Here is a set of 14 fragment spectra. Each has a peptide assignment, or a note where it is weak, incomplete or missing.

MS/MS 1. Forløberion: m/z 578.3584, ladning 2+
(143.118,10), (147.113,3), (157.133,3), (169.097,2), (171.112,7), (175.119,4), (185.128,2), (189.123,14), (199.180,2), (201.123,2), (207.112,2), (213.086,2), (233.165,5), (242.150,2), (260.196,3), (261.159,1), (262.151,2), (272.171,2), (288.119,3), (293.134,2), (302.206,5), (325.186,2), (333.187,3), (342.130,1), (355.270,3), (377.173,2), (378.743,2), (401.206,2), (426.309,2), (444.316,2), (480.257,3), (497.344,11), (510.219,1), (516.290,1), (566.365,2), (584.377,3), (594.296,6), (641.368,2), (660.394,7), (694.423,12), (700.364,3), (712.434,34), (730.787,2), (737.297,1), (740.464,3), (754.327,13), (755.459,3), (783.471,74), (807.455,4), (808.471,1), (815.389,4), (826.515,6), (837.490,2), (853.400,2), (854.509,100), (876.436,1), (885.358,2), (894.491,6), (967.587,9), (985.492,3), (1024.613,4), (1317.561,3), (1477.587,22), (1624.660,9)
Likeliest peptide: K[+14.0157]LVAASQAALGL
Chance of being right: 0.90
Mods: methylation on K1; Neutral mass: 1154.702 Da
Fragment annotation:
  157.133 internal AL-CO
  171.112 y2-H2O
  185.128 internal AL
  189.123 y2
  242.150 internal VAA
  302.206 y3
  355.270 b3
  426.309 b4
  497.344 b5
  566.365 b6-H2O
  584.377 b6
  694.423 b7-H2O
  712.434 b7
  783.471 b8
  826.515 a9
  837.490 b9-NH3
  854.509 b9
  967.587 b10
  1024.613 b11

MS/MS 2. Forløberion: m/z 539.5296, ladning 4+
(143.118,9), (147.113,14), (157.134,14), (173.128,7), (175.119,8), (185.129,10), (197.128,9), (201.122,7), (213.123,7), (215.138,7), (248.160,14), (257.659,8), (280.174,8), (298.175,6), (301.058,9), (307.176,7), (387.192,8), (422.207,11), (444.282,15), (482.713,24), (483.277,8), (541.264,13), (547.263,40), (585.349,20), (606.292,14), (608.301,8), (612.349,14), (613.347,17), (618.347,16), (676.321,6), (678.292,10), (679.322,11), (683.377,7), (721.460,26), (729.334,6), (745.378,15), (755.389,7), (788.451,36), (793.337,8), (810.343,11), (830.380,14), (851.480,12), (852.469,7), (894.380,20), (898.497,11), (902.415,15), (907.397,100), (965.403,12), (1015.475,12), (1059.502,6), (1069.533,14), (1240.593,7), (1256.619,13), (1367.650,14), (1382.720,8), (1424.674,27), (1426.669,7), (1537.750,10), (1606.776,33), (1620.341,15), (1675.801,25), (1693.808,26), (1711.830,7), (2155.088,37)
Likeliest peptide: HK[+14.0157]VYAC[+57.0215]EVTHQGLSSPVTK
Chance of being right: 0.85
Runners-up: anything else (0.15)
Mods: methylation on K2 and carbamidomethylation on C6; Neutral mass: 2154.089 Da
Fragment annotation:
  147.113 y1
  248.160 y2
  280.174 b2
  298.175 b5-H2O++
  307.176 b5++
  387.192 b6++
  444.282 y4
  585.349 a5
  613.347 b5
  618.347 y6
  788.451 y8
  898.497 y9-H2O
  902.415 b7
  1367.650 b11
  1382.720 y13
  1424.674 b12
  1537.750 b13
  1606.776 b14-H2O
  1693.808 b15-H2O
  1711.830 b15
  2155.088 prec

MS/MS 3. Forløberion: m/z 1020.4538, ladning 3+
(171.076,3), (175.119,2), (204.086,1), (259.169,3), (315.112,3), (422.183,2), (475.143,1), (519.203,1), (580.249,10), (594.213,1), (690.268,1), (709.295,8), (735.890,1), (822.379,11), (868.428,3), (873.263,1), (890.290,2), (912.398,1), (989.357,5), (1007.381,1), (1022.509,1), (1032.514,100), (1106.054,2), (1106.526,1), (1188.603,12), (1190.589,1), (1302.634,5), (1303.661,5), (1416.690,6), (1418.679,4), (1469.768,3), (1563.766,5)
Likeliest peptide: LMEFNAC[+57.0215]RC[+57.0215]GPC[+57.0215]FNNGVPILEGTSC[+57.0215]R
Chance of being right: 0.90
Mods: carbamidomethylation on C7, carbamidomethylation on C9, carbamidomethylation on C12 and carbamidomethylation on C25; Neutral mass: 3058.340 Da
Fragment annotation:
  175.119 y1
  315.112 internal C[+57.0215]GP
  422.183 y3
  475.143 internal C[+57.0215]GPC[+57.0215]
  519.203 internal PC[+57.0215]FN
  580.249 y5
  690.268 internal PC[+57.0215]FNNG
  709.295 y6
  822.379 y7
  1032.514 y9
  1188.603 y11
  1302.634 y12
  1416.690 y13
  1563.766 y14

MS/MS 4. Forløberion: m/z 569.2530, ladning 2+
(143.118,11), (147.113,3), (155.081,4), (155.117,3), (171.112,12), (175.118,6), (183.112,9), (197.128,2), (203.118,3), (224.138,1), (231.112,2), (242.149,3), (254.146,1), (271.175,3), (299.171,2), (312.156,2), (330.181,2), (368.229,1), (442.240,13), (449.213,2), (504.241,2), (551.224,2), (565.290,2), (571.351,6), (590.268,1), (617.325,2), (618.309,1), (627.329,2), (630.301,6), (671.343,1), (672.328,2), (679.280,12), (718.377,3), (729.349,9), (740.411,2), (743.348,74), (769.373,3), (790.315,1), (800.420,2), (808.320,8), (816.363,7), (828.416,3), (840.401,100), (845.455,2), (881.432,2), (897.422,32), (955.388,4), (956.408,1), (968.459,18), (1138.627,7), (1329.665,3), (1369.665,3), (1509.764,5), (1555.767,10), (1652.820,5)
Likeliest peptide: [+26.0157]-VGFEGATC[+57.0215]DR
Chance of being right: 0.40
Runners-up: anything else (0.60)
Neutral mass: 1136.491 Da
Fragment annotation:
  155.117 a2
  175.118 y1
  183.112 b2
  330.181 b3
  551.224 y4
  679.280 y6
  790.315 y7-H2O
  808.320 y7
  955.388 y8

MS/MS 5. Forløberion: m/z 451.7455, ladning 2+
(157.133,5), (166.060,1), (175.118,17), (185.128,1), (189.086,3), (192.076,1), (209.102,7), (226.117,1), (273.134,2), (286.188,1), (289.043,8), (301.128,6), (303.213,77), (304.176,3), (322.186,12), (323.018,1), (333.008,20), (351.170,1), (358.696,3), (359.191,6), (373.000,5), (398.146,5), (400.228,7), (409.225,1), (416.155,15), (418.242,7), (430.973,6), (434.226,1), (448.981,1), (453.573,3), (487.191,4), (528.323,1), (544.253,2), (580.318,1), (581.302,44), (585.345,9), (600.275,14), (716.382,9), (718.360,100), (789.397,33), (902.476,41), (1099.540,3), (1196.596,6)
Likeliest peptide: LAHYS[+27.9949]KR
Chance of being right: 0.90
Mods: formylation on S5; Neutral mass: 901.476 Da
Fragment annotation:
  157.133 a2
  175.118 y1
  185.128 b2
  209.102 internal AH
  273.134 internal HY-CO
  286.188 y2-NH3
  301.128 internal HY
  303.213 y2
  304.176 b3-H2O
  322.186 b3
  351.170 y5-NH3++
  398.146 internal HYS[+27.9949]-H2O
  400.228 y3-H2O
  416.155 internal HYS[+27.9949]
  418.242 y3
  487.191 internal AHYS[+27.9949]
  544.253 internal HYS[+27.9949]K
  581.302 y4
  600.275 b5
  718.360 y5
  789.397 y6
  902.476 prec

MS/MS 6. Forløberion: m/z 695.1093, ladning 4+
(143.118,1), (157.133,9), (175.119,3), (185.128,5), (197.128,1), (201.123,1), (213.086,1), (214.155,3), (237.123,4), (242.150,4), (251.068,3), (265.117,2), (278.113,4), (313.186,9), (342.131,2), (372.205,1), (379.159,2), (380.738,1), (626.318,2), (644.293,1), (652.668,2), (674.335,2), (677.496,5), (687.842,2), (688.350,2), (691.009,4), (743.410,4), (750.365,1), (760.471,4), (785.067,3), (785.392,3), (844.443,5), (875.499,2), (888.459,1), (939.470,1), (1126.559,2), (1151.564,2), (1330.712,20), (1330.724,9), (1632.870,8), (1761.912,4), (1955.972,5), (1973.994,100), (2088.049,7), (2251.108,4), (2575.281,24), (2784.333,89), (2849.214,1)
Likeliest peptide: AIQLTYNPDESSKPNMIDAATLK[+14.0157]SR
Chance of being right: 0.80
Runners-up: anything else (0.20)
Neutral mass: 2776.408 Da
Fragment annotation:
  157.133 a2
  175.119 y1
  185.128 b2
  213.086 internal PD
  214.155 internal IQ-CO
  237.123 internal TY-CO
  242.150 internal IQ
  265.117 internal TY
  278.113 internal YN
  313.186 b3
  342.131 internal PDE
  379.159 internal TYN
  380.738 y7++
  626.318 y17+++
  644.293 internal PDESSK
  760.471 y7
  875.499 y8
  1330.712 y12
  1632.870 y15
  1761.912 y16
  1955.972 y18-H2O
  1973.994 y18
  2088.049 y19
  2251.108 y20
  2575.281 y23-H2O

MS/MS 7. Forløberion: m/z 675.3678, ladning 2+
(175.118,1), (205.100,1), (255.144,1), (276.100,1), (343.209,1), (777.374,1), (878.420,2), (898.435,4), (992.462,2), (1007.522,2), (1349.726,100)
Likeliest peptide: [+26.0157]-LGVRPSQGGEAPR
Chance of being right: 0.35
Runners-up: anything else (0.65)
Neutral mass: 1348.721 Da
Fragment annotation:
  175.118 y1
  255.144 y2-NH3
  343.209 y3
  898.435 y9
  1007.522 b10
  1349.726 prec

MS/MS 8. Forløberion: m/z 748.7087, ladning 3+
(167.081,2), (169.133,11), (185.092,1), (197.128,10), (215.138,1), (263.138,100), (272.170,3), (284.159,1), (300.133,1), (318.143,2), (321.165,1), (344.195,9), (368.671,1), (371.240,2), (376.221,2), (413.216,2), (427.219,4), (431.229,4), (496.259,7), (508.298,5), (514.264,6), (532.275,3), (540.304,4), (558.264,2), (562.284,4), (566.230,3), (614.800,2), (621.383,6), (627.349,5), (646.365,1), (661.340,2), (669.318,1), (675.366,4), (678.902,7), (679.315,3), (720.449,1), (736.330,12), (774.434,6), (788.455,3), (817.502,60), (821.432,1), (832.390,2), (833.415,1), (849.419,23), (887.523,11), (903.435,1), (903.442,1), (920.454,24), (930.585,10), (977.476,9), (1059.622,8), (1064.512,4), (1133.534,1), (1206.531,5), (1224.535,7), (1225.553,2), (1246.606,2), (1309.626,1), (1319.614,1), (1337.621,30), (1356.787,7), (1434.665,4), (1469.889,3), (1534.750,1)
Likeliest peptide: AHNQDLGLAGSC[+57.0215]LPVFSTLPF
Chance of being right: 0.99
Mods: carbamidomethylation on C12; Neutral mass: 2243.104 Da
Fragment annotation:
  169.133 internal PV-CO
  197.128 internal PV
  215.138 internal TL
  263.138 y2
  344.195 internal PVF
  368.671 b7++
  376.221 y3
  431.229 internal PVFS
  532.275 internal PVFST
  566.230 b5
  669.318 b13++
  679.315 b6
  736.330 b7
  832.390 b8-NH3
  849.419 b8
  903.435 b9-NH3
  920.454 b9
  977.476 b10
  1064.512 b11
  1206.531 b12-H2O
  1224.535 b12
  1309.626 a13
  1319.614 b13-H2O
  1337.621 b13
  1434.665 b14

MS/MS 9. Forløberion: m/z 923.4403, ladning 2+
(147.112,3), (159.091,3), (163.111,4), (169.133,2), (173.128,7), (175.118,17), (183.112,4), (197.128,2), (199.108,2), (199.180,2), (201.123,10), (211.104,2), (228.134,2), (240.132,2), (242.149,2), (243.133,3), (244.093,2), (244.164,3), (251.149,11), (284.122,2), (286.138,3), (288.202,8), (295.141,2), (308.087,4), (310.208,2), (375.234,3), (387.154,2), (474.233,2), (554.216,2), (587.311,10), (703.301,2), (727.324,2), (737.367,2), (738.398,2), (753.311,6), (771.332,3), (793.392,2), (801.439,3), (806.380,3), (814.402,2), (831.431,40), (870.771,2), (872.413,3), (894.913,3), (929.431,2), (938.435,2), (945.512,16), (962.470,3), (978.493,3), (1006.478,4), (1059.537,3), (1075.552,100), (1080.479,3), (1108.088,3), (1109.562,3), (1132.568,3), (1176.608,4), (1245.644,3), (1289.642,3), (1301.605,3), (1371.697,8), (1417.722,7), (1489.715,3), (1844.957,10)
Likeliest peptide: GGEGQN[+0.9840]GGLPFPFPDISR
Chance of being right: 0.95
Mods: deamidation on N6; Neutral mass: 1844.866 Da
Fragment annotation:
  173.128 internal IS-CO
  175.118 y1
  183.112 internal IS-H2O
  201.123 internal IS
  228.134 internal GGL
  244.093 b3
  375.234 y3
  587.311 y5
  753.311 b9-H2O
  771.332 b9
  793.392 y15-NH3++
  814.402 y7-NH3
  831.431 y7
  894.913 y17++
  978.493 y8
  1075.552 y9
  1245.644 y11
  1417.722 y13

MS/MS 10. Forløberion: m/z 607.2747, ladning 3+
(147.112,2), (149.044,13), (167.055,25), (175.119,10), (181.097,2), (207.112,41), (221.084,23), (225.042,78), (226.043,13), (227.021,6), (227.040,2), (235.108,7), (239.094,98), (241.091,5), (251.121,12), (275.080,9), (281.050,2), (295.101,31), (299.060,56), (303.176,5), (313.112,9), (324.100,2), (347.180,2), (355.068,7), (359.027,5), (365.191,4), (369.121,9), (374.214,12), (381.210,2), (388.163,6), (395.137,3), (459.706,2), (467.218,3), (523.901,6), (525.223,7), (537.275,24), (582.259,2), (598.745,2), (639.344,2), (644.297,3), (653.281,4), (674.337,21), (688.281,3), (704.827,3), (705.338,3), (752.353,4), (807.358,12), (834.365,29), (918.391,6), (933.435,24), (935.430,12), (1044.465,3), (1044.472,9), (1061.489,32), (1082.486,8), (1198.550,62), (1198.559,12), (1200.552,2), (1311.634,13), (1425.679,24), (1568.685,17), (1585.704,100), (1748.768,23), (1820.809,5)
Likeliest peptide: AYC[+57.0215]NIHQVC[+57.0215]HYAQR
Chance of being right: 0.99
Mods: carbamidomethylation on C3 and carbamidomethylation on C9; Neutral mass: 1818.802 Da
Fragment annotation:
  175.119 y1
  207.112 a2
  235.108 b2
  275.080 internal C[+57.0215]N
  303.176 y2
  324.100 internal YC[+57.0215]
  365.191 internal NIH
  374.214 y3
  388.163 internal C[+57.0215]NI
  395.137 b3
  467.218 y7++
  525.223 internal C[+57.0215]NIH
  537.275 y4
  674.337 y5
  704.827 y11-NH3++
  834.365 y6
  933.435 y7
  1044.465 y8-NH3
  1061.489 y8
  1198.550 y9
  1311.634 y10
  1425.679 y11
  1568.685 y12-NH3
  1585.704 y12
  1748.768 y13

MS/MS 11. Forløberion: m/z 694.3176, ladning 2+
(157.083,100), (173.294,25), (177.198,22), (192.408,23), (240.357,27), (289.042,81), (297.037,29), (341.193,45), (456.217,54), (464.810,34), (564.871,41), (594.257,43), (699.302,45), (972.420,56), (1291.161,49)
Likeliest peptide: VTSQC[+57.0215]LDQN[+0.9840]GHK
Chance of being right: 0.90
Mods: carbamidomethylation on C5 and deamidation on N9; Neutral mass: 1386.621 Da
Fragment annotation:
  341.193 y3
  456.217 y4
  594.257 y10++
  699.302 y6
  972.420 y8

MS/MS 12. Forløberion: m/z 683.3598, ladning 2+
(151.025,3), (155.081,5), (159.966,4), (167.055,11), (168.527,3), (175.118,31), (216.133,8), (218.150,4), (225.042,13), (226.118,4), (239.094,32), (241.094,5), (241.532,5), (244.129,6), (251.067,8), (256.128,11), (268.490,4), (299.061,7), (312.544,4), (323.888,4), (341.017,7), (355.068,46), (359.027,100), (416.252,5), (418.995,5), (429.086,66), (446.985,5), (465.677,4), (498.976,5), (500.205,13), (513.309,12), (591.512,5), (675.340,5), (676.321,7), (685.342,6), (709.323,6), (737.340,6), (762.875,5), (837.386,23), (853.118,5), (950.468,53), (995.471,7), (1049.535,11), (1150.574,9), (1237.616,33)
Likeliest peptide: KSTVLQQQYN[+0.9840]R
Chance of being right: 0.55
Runners-up: KSTVLQQ[+0.9840]QYNR (0.25); KSTVLQQQ[+0.9840]YNR (0.15)
Neutral mass: 1364.705 Da
Fragment annotation (first sequence):
  175.118 y1
  216.133 b2
  416.252 b4
  709.323 y5
  837.386 y6
  950.468 y7
  1049.535 y8
  1150.574 y9
  1237.616 y10

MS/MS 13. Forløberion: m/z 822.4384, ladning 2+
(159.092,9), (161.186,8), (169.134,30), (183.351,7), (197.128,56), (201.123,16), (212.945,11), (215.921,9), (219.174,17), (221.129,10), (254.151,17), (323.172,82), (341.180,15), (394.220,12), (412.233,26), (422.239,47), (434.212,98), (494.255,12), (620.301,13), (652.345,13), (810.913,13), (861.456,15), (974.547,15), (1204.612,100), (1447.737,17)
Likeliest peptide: [+26.0157]-VAGSVTELIQAAEAMK
Chance of being right: 0.40
Runners-up: anything else (0.60)
Neutral mass: 1642.862 Da
Fragment annotation:
  169.134 a2
  197.128 b2
  201.123 internal VT
  254.151 b3
  323.172 b4-H2O
  341.180 b4
  422.239 b5-H2O
  620.301 y6
  652.345 y12++
  861.456 y8
  974.547 y9
  1204.612 y11
  1447.737 y14

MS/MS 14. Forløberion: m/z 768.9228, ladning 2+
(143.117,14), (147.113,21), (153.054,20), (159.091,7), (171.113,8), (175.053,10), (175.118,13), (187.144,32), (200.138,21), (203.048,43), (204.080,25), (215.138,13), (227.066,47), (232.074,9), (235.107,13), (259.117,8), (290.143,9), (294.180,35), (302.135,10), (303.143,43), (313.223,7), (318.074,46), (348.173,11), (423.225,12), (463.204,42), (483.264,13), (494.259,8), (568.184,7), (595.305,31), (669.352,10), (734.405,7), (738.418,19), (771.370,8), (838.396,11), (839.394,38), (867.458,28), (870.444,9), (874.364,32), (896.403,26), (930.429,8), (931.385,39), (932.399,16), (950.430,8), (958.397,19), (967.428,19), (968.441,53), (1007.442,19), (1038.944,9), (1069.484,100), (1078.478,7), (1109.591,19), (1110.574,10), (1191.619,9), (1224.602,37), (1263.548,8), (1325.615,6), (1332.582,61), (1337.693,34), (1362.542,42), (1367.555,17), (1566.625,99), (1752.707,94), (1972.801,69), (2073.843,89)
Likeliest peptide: no confident match
Neutral mass: 1535.831 Da

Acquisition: The origin of the sample is Homo sapiens. Observational proteomic study comparing podocyte proteins in laser-microdissected glomeruli from kidney biopsies of adults with minimal change disease and primary focal segmental glomerulosclerosis against membranous nephropathy (proteinuric control) and time-zero kidney transplant biopsies (nonproteinuric control). Each case was processed and analysed separately by label-free LC-MS/MS. The digestion used trypsin. Instrument for these spectra: Q Exactive.